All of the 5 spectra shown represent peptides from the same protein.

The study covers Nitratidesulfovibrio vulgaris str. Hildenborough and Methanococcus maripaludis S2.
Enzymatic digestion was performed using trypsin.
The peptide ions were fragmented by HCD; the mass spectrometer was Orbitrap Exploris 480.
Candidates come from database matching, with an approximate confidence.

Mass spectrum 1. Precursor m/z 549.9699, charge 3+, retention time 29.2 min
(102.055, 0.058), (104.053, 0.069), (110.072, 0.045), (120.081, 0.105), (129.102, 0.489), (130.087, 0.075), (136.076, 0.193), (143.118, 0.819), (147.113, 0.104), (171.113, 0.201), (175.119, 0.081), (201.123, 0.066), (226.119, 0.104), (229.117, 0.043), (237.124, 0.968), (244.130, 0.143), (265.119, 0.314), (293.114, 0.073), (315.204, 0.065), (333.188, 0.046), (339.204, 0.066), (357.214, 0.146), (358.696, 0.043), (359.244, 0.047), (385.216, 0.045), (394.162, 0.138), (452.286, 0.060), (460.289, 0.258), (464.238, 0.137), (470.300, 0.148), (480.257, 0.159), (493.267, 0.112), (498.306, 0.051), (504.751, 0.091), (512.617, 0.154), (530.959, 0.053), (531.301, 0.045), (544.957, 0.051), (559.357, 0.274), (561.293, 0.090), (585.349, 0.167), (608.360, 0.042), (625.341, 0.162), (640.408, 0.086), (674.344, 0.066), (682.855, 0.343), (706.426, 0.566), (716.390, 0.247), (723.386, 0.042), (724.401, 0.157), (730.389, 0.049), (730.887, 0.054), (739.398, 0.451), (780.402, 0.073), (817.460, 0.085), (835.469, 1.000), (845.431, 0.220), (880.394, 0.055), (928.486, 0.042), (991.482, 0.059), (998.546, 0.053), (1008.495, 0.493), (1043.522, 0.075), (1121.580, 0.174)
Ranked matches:
1. GLLDKIYEMNRPAK | 99%
Fragment ions: immonium E at 102.055, immonium M at 104.053, y1-18 at 129.102, y1-17 at 130.087, immonium Y at 136.076, a2 at 143.118, y1 at 147.113, b2 at 171.113, y2-17 at 201.123, y3 at 315.204, internal-LDK at 357.214, y6^2 at 358.696, internal-LLDK at 470.300, y12^3 at 493.267, y8^2 at 504.751, y13^3 at 530.959, y9^2 at 561.293, y5 at 585.349, y10^2 at 625.341, b6 at 640.408, y11-17^2 at 674.344, y11^2 at 682.855, y6 at 716.390, y12-18^2 at 730.389, y12-17^2 at 730.887, y12^2 at 739.398, y7 at 845.431, y8 at 1008.495, y9 at 1121.580
Apparently also in the isolation window: DLRIPEFGDKFASR [z=3] - y1 at 175.119, b2 at 229.117, y3 at 333.188, y4 at 480.257, b4 at 498.306, b6 at 724.401, y7 at 780.402, b8 at 928.486, b9 at 1043.522

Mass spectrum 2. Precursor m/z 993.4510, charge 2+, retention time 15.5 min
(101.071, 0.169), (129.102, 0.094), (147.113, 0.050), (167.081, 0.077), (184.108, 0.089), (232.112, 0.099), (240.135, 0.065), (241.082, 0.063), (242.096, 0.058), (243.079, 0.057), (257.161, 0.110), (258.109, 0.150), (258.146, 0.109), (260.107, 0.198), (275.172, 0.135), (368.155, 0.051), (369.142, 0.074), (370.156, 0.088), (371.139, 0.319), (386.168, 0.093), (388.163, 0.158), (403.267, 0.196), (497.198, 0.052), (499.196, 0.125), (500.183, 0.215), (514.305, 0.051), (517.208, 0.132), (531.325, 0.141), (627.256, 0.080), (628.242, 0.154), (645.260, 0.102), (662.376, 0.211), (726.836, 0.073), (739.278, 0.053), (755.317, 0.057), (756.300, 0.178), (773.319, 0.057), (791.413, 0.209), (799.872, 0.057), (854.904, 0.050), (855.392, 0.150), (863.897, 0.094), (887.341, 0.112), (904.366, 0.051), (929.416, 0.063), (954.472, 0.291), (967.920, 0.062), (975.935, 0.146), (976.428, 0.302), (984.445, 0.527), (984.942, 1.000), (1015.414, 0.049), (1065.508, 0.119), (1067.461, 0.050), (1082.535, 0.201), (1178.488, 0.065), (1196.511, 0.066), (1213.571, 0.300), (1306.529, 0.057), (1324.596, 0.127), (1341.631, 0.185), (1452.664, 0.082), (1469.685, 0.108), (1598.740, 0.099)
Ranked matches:
1. QMQEQQMQYEMQKQK | 99%
Fragment ions: a1 at 101.071, y1-18 at 129.102, y1 at 147.113, a2 at 232.112, b2-18 at 242.096, b2-17 at 243.079, y2-18 at 257.161, internal-QE at 258.109, y2-17 at 258.146, b2 at 260.107, y2 at 275.172, internal-QEQ-18 at 368.155, b3-18 at 370.156, b3-17 at 371.139, internal-QEQ at 386.168, b3 at 388.163, y3 at 403.267, b4-18 at 499.196, b4-17 at 500.183, y4-17 at 514.305, b4 at 517.208, y4 at 531.325, b5-18 at 627.256, b5-17 at 628.242, b5 at 645.260, y11-17^2 at 726.836, b6-18 at 755.317, b6-17 at 756.300, b6 at 773.319, y6 at 791.413, y12^2 at 799.872, y13-18^2 at 854.904, y13-17^2 at 855.392, y13^2 at 863.897, b7-17 at 887.341, b7 at 904.366, y14^2 at 929.416, y7 at 954.472, prec-18^2 at 984.445, prec-17^2 at 984.942, y8-17 at 1065.508, y8 at 1082.535, y9 at 1213.571, b10-18 at 1306.529, y10-17 at 1324.596, y10 at 1341.631, y11-17 at 1452.664, y11 at 1469.685, y12 at 1598.740

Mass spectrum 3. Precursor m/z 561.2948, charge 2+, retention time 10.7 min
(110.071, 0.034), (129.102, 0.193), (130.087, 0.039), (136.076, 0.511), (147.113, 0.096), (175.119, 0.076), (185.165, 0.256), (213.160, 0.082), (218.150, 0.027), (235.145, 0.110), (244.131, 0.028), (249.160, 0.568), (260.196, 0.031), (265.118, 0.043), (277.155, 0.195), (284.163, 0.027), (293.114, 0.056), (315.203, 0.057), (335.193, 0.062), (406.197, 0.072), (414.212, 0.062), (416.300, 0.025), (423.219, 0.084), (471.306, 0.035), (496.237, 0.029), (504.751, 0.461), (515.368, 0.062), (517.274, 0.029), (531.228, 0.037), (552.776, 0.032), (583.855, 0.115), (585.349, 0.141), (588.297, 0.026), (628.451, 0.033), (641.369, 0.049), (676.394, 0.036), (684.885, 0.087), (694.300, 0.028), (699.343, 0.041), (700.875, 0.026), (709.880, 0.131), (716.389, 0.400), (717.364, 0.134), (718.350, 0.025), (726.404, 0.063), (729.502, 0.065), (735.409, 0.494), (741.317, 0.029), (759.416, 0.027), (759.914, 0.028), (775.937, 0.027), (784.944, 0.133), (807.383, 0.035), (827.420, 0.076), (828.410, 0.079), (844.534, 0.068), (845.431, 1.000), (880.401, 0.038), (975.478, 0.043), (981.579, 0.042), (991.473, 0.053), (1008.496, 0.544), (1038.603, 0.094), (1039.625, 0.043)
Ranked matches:
1. IYEMNRPAK | 99%
Fragment ions: y1-18 at 129.102, y1-17 at 130.087, immonium Y at 136.076, y1 at 147.113, y2 at 218.150, a2 at 249.160, internal-YE-28 at 265.118, b2 at 277.155, internal-YE at 293.114, y3 at 315.203, b3 at 406.197, y7-18^2 at 414.212, y7^2 at 423.219, y4 at 471.306, y8-17^2 at 496.237, y8^2 at 504.751, prec-17^2 at 552.776, y5 at 585.349, y6 at 716.389, b6 at 807.383, y7-18 at 827.420, y7-17 at 828.410, y7 at 845.431, b8 at 975.478, y8-17 at 991.473, y8 at 1008.496

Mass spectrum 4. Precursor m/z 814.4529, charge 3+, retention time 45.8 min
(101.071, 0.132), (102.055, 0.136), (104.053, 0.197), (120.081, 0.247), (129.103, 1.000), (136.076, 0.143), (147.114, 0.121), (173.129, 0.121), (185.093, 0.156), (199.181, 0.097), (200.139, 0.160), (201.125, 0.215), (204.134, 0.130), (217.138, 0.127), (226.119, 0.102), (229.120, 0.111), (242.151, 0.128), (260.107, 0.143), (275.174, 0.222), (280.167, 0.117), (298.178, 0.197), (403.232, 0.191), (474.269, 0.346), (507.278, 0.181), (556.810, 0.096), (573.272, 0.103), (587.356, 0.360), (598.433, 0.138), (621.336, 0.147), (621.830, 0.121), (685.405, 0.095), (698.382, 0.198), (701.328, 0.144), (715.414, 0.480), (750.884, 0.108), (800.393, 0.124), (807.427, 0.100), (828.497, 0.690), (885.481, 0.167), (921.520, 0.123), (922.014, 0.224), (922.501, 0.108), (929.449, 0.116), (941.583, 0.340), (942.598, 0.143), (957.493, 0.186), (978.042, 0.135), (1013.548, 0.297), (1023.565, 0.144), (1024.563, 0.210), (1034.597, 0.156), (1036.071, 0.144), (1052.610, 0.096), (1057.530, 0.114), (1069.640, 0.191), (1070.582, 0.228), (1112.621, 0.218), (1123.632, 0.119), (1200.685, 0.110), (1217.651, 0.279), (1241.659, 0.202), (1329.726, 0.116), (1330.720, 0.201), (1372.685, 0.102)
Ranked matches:
1. LAKPQFAEQVEMQLIQLAQAGK | 99%
Fragment ions: immonium Q at 101.071, immonium E at 102.055, immonium M at 104.053, immonium F at 120.081, y1-18 at 129.103, y1 at 147.114, internal-AK at 200.139, internal-VE-28 at 201.125, y2 at 204.134, internal-PQ at 226.119, internal-VE at 229.120, internal-QL at 242.151, internal-MQ at 260.107, y3 at 275.174, y4 at 403.232, y5 at 474.269, b9^2 at 507.278, b10^2 at 556.810, internal-PQFAE at 573.272, y6 at 587.356, b11^2 at 621.336, b6 at 685.405, y7-17 at 698.382, internal-PQFAEQ at 701.328, y7 at 715.414, b13^2 at 750.884, b14^2 at 807.427, y8 at 828.497, b8 at 885.481, y9 at 941.583, b9 at 1013.548, y10-17 at 1052.610, y10 at 1069.640, b10 at 1112.621, y11 at 1200.685, b11 at 1241.659, y12 at 1329.726

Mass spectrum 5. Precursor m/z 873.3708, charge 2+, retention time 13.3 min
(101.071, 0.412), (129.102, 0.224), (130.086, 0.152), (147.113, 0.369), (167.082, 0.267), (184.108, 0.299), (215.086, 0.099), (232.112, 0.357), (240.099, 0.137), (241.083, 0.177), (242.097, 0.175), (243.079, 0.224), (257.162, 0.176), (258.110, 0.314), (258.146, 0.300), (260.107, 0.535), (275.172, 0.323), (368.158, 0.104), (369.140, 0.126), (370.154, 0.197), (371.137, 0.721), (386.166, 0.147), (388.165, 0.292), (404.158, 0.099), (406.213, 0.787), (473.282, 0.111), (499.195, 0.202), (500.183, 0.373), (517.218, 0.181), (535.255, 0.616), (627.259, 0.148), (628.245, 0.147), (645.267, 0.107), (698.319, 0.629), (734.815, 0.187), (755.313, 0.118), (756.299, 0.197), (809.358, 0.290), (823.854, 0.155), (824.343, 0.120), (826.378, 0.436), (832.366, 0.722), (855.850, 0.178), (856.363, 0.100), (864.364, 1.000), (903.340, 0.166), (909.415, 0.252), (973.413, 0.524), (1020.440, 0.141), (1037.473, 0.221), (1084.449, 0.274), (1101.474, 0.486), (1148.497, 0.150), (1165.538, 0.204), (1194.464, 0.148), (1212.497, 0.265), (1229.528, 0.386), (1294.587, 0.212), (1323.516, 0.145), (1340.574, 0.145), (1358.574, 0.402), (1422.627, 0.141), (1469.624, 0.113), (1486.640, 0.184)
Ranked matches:
1. QMQEQQM[+15.9949]QYEMQK | 99%
Fragment ions: a1 at 101.071, y1-18 at 129.102, y1-17 at 130.086, y1 at 147.113, a2 at 232.112, internal-QE-18 at 240.099, b2-18 at 242.097, b2-17 at 243.079, y2-18 at 257.162, internal-QE at 258.110, y2-17 at 258.146, b2 at 260.107, y2 at 275.172, internal-QEQ-18 at 368.158, b3-18 at 370.154, b3-17 at 371.137, internal-QEQ at 386.166, b3 at 388.165, internal-QQM[+15.9949] at 404.158, y3 at 406.213, b4-18 at 499.195, b4-17 at 500.183, y4 at 535.255, b5-18 at 627.259, b5-17 at 628.245, b5 at 645.267, y5 at 698.319, y11-18^2 at 734.815, b6-18 at 755.313, b6-17 at 756.299, y6-17 at 809.358, y6 at 826.378, b7-64 at 856.363, prec-18^2 at 864.364, b7-17 at 903.340, y7-64 at 909.415, y7 at 973.413, y8-64 at 1037.473, y8-17 at 1084.449, y8 at 1101.474, y9-64 at 1165.538, b9-17 at 1194.464, y9-17 at 1212.497, y9 at 1229.528, y10-18 at 1340.574, y10 at 1358.574, y11-64 at 1422.627, y11 at 1486.640

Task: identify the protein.
DNA-binding protein MMP0157 (MMP0157, Q6M0W1, Methanococcus maripaludis).

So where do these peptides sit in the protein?
QMQEQQMQYEMQK (32-44), QMQEQQMQYEMQKQK (32-46), LAKPQFAEQVEMQLIQLAQAGK (65-86), GLLDKIYEMNRPAK (98-111), IYEMNRPAK (103-111).

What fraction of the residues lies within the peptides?
The coverage comes to 51 of 119 residues, or 43%.